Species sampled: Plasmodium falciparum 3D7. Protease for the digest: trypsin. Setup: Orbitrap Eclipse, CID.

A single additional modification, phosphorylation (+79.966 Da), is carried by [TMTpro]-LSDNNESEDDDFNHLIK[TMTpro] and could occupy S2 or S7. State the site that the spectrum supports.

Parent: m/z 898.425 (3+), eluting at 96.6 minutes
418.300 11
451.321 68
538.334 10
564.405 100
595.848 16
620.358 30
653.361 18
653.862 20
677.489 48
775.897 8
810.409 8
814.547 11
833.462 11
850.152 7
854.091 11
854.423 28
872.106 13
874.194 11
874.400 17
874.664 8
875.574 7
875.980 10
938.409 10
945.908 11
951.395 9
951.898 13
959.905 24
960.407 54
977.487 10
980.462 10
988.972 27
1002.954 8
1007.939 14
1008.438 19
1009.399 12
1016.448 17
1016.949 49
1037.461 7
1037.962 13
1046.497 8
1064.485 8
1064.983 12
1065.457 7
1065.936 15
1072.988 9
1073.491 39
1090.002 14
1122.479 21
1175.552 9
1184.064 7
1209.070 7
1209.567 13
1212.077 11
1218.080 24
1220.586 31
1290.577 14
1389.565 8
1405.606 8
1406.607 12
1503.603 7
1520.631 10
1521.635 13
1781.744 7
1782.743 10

There is a fit between b3 at 620.358, b6 at 977.487 and y14++ at 1037.461 and S7, and none between b3 at 620.358, b6 at 977.487 and y14++ at 1037.461 and S2. S7 bears the modification, and the peptide is [TMTpro]-LSDNNES[Phospho]EDDDFNHLIK[TMTpro].

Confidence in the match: very strong
Fragment matches: 451.321 y1, 564.405 y2, 677.489 y3, 814.547 y4, 538.334 y6++, 595.848 y7++, 653.361 y8++, 1037.461 y14++, 418.300 b1, 620.358 b3, 977.487 b6, 1175.552 b8-H3PO4, 1290.577 b9-H3PO4, 1405.606 b10-H3PO4, 1520.631 b11-H3PO4, 1781.744 b13-H3PO4, 959.905 b14-H3PO4++, 1016.448 b15-H3PO4++, 1072.988 b16-H3PO4++, 653.862 y8++ M+1, 960.407 b14-H3PO4++ M+1, 1037.962 y14++ M+1, 1406.607 b10-H3PO4 M+1, 1521.635 b11-H3PO4 M+1, 1782.743 b13-H3PO4 M+1